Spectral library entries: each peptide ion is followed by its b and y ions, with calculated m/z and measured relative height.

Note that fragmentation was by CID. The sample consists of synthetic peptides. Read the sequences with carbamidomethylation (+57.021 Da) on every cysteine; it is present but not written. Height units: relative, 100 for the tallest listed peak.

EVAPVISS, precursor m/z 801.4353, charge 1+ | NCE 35
	'306.166' '3.0' [y3]
	'397.208' '8.0' [b4]
	'496.277' '16.0' [b5]
	'502.287' '100.0' [y5]
	'573.324' '34.0' [y6]
	'609.361' '91.0' [b6]
	'696.393' '39.0' [b7]

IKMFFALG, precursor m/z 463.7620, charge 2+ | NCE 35
	'189.123' '15.5' [y2]
	'242.186' '15.5' [b2]
	'260.160' '6.2' [y3]
	'369.704' '4.1' [b6 2+]
	'373.227' '5.2' [b3]
	'407.229' '35.1' [y4]
	'426.246' '100.0' [b7 2+]
	'520.295' '37.1' [b4]
	'554.297' '6.2' [y5]
	'667.364' '17.5' [b5]
	'685.338' '23.7' [y6]
	'738.401' '55.7' [b6]
	'813.433' '7.2' [y7]
	'851.485' '5.2' [b7]

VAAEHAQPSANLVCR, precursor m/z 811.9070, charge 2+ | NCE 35
	'335.150' '4.0' [y2]
	'402.704' '16.0' [b8 2+]
	'434.218' '3.0' [y3]
	'508.251' '10.0' [b5]
	'522.766' '1.0' [y9 2+]
	'538.760' '2.0' [b11 2+]
	'547.302' '4.0' [y4]
	'579.289' '19.0' [b6]
	'595.302' '2.0' [b12 2+]
	'626.814' '16.0' [y11 2+]
	'644.836' '2.0' [b13 2+]
	'661.345' '7.0' [y5]
	'691.336' '7.0' [y12 2+]
	'707.347' '44.0' [b7]
	'724.851' '4.0' [b14 2+]
	'726.854' '9.0' [y13 2+]
	'732.382' '3.0' [y6]
	'762.373' '4.0' [y14 2+]
	'804.400' '2.0' [b8]
	'819.414' '4.0' [y7]
	'916.467' '100.0' [y8]
	'962.469' '2.0' [b10]
	'1044.526' '27.0' [y9]
	'1076.512' '2.0' [b11]
	'1115.563' '21.0' [y10]
	'1189.596' '5.0' [b12]
	'1252.621' '4.0' [y11]
	'1288.664' '6.0' [b13]
	'1448.695' '2.0' [b14]

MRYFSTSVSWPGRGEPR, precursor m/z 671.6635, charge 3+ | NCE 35
	'272.172' '35.0' [y2]
	'288.149' '1.0' [b2]
	'614.337' '6.0' [y5]
	'623.290' '2.0' [b10 2+]
	'708.355' '4.0' [y13 2+]
	'768.411' '1.0' [y7]
	'778.377' '4.0' [b13 2+]
	'781.889' '4.0' [y14 2+]
	'806.888' '5.0' [b14 2+]
	'863.421' '18.0' [y15 2+]
	'871.409' '100.0' [b15 2+]
	'919.936' '1.0' [b16 2+]
	'972.461' '1.0' [b8]
	'1041.522' '2.0' [y9]
	'1059.493' '2.0' [b9]
	'1245.572' '2.0' [b10]

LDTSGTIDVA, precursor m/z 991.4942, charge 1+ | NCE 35
	'474.219' '1.0' [b5]
	'575.304' '9.3' [y6]
	'662.336' '2.1' [y7]
	'688.351' '24.7' [b7]
	'763.383' '5.2' [y8]
	'803.378' '28.9' [b8]
	'902.447' '100.0' [b9]

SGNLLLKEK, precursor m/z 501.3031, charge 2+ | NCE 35
	'145.061' '2.0' [b2]
	'147.113' '3.0' [y1]
	'259.104' '33.0' [b3]
	'276.155' '16.0' [y2]
	'372.188' '27.0' [b4]
	'404.250' '28.0' [y3]
	'429.276' '33.0' [y7 2+]
	'457.787' '22.0' [y8 2+]
	'485.272' '18.0' [b5]
	'517.334' '62.0' [y4]
	'598.356' '11.0' [b6]
	'630.419' '100.0' [y5]
	'726.451' '3.0' [b7]
	'743.503' '33.0' [y6]
	'855.493' '25.0' [b8]
	'857.545' '9.0' [y7]

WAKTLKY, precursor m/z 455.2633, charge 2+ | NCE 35
	'182.081' '77.8' [y1]
	'258.124' '29.6' [b2]
	'310.176' '29.6' [y2]
	'326.705' '11.1' [y5 2+]
	'364.726' '100.0' [b6 2+]
	'386.219' '7.4' [b3]
	'423.260' '14.8' [y3]
	'487.266' '11.1' [b4]
	'524.308' '44.4' [y4]
	'600.350' '55.6' [b5]
	'652.403' '92.6' [y5]
	'723.440' '40.7' [y6]
	'728.445' '77.8' [b6]

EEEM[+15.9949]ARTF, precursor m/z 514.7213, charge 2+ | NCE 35
	'166.086' '24.2' [y1]
	'259.092' '12.1' [b2]
	'267.134' '57.6' [y2]
	'385.679' '15.1' [y6 2+]
	'423.235' '100.0' [y3]
	'432.182' '18.2' [b7 2+]
	'494.272' '54.5' [y4]
	'606.208' '3.0' [b5]
	'641.308' '21.2' [y5]
	'762.309' '9.1' [b6]
	'770.350' '15.1' [y6]
	'863.356' '6.1' [b7]

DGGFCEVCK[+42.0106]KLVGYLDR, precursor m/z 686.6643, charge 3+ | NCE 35
	'230.077' '4.0' [b3]
	'290.146' '2.0' [y2]
	'312.161' '2.0' [y5 2+]
	'361.695' '1.0' [y6 2+]
	'377.146' '6.0' [b4]
	'403.230' '6.0' [y3]
	'482.285' '10.0' [y8 2+]
	'537.176' '6.0' [b5]
	'548.215' '3.0' [b9 2+]
	'566.293' '14.0' [y4]
	'567.338' '7.0' [y9 2+]
	'612.263' '19.0' [b10 2+]
	'623.315' '100.0' [y5]
	'647.353' '23.0' [y10 2+]
	'666.219' '10.0' [b6]
	'668.805' '39.0' [b11 2+]
	'696.887' '11.0' [y11 2+]
	'718.339' '58.0' [b12 2+]
	'722.383' '33.0' [y6]
	'746.850' '17.0' [b13 2+]
	'761.408' '18.0' [y12 2+]
	'765.287' '10.0' [b7]
	'828.381' '6.0' [b14 2+]
	'835.467' '9.0' [y7]
	'841.424' '57.0' [y13 2+]
	'884.923' '6.0' [b15 2+]
	'914.958' '9.0' [y14 2+]
	'925.318' '2.0' [b8]
	'942.437' '4.0' [b16 2+]
	'943.469' '6.0' [y15 2+]
	'963.562' '1.0' [y8]
	'1095.423' '7.0' [b9]

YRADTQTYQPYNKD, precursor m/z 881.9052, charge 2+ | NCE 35
	'262.140' '2.0' [y2]
	'376.183' '5.0' [y3]
	'506.236' '16.0' [b4]
	'539.246' '1.0' [y4]
	'607.283' '2.0' [b5]
	'612.786' '2.0' [b10 2+]
	'636.299' '43.0' [y5]
	'686.804' '2.0' [y11 2+]
	'694.318' '1.0' [b11 2+]
	'735.342' '9.0' [b6]
	'751.339' '3.0' [b12 2+]
	'764.357' '1.0' [y6]
	'815.386' '9.0' [b13 2+]
	'836.390' '8.0' [b7]
	'927.421' '4.0' [y7]
	'999.453' '20.0' [b8]
	'1028.468' '4.0' [y8]
	'1127.512' '100.0' [b9]
	'1224.564' '2.0' [b10]
	'1257.575' '12.0' [y10]
	'1372.602' '1.0' [y11]
	'1387.628' '12.0' [b11]
	'1443.639' '3.0' [y12]
	'1501.671' '10.0' [b12]